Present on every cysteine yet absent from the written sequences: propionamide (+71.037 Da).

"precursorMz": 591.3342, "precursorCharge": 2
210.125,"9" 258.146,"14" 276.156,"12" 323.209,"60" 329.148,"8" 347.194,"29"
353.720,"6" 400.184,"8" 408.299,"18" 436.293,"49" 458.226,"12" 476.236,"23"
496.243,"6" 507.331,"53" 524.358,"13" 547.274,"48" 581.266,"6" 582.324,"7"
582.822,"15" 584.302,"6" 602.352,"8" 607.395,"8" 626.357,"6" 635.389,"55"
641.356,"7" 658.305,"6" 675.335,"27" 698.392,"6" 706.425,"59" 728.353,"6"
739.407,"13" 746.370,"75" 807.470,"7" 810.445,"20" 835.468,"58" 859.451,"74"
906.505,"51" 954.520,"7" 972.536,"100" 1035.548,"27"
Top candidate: no reliable match
Measured neutral mass: 1180.654 Da

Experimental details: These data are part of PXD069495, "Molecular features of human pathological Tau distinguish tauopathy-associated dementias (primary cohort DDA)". Species: Homo sapiens. The digestion used trypsin. The peptides were measured on timsTOF Pro.